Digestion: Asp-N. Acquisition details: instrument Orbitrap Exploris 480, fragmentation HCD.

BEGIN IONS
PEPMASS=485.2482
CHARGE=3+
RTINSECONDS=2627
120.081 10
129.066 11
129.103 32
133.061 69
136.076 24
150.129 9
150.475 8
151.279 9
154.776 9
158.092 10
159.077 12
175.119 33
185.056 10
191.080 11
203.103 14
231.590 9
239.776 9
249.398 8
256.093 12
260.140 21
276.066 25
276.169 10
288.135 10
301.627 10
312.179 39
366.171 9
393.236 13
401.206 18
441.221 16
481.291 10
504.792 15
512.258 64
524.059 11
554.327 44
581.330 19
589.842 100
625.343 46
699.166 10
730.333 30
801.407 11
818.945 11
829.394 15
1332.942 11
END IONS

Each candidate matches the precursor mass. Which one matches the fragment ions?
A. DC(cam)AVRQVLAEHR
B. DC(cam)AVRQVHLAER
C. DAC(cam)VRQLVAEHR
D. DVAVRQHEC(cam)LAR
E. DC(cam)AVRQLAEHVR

A
Compare the matched b and y ions: 11 for A, 8 for B, 7 for C, 2 for D and 6 for E.

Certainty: 99%
Peak identities: 589.842 is y10^2; 512.258 is y4; 625.343 is y5; 554.327 is y9^2; 312.179 is y2; 175.119 is y1; 730.333 is b6; 276.066 is b2; 581.330 is y10-NH3^2; 441.221 is y3; 829.394 is b7; 504.792 is y8^2; 801.407 is a7; 158.092 is y1-NH3